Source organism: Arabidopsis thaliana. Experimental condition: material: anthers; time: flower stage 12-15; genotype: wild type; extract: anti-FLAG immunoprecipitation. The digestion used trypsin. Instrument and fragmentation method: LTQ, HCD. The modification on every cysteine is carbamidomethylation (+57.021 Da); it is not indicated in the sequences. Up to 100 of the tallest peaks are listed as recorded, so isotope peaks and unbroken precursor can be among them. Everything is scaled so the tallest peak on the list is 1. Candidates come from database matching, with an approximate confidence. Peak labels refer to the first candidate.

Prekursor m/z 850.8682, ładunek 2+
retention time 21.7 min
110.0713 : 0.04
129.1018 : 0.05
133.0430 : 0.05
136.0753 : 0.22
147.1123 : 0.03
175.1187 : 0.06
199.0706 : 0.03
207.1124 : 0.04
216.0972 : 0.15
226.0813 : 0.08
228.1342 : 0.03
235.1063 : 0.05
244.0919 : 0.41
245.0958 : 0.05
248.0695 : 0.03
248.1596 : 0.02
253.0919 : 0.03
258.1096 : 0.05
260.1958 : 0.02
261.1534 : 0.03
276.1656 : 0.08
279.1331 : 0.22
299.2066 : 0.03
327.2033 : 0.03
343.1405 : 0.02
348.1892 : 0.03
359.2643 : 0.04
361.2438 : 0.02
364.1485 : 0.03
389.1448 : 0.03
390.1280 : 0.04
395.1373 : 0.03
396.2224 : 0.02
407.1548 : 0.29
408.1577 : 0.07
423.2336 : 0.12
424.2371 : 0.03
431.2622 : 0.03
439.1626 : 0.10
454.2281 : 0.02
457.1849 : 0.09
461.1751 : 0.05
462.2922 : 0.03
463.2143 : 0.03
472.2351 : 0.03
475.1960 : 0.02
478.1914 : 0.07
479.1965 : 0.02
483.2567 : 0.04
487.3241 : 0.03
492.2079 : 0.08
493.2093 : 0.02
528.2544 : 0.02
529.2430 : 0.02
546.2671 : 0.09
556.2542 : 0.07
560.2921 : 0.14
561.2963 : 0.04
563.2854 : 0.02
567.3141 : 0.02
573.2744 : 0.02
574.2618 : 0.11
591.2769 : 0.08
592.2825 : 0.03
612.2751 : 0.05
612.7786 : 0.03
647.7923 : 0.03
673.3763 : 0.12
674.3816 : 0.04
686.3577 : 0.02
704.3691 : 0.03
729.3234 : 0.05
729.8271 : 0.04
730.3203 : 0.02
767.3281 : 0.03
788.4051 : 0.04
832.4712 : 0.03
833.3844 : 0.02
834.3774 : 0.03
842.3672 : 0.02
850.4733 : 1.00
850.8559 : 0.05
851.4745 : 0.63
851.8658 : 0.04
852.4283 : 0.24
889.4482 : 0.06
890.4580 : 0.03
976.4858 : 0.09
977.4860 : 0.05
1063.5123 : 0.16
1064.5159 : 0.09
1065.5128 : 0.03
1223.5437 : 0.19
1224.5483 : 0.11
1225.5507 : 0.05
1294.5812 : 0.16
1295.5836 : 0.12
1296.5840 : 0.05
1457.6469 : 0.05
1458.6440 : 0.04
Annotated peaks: y(1) +R 175.12, y(2) +T 276.17, y(3) +F 423.23, y(4) +H 560.29, y(5) +I 673.38, y(6) +D 788.41, y(7) +T 889.45, y(8) +S 976.49, y(9) +S 1063.51, y(10) +C 1223.54, y(10)^2+ 612.28, y(11) +A 1294.58, y(11)^2+ 647.79, y(12) +Y 1457.65, y(12)^2+ 729.32, b(2) +NE 244.09, b(3) +Y 407.15, b(4) +A 478.19, b(2)-H2O 226.08, b(3)-H2O 389.14, b(3)-NH3 390.13, a(2) 216.10, internal YA-CO 207.11, internal YA 235.11, internal CS 248.07, internal EYA 364.15, internal YAC 395.14, immonium H 110.07, immonium C(cam) 133.04, immonium Y 136.08, b(2) 13C 245.10, b(3) 13C 408.16, y(3) 13C 424.24, b(4) 13C 479.20, y(4) 13C 561.30, y(10)^2+ 13C 612.78, y(5) 13C 674.38, y(12)^2+ 13C 729.83, y(7) 13C 890.46, y(8) 13C 977.49, y(9) 13C 1064.52, y(9) 13C2 1065.51, y(10) 13C 1224.55, y(10) 13C2 1225.55, y(11) 13C 1295.58, y(11) 13C2 1296.58, y(12) 13C 1458.64
Peptide: NEYACSSTDIHFTR
Confidence: 0.99
Formula: C71H105N21O26S
Theoretical neutral mass: 1699.7260 Da
Backbone bonds with an ion: 12 of 13
Residues the ladder does not order: N1-E2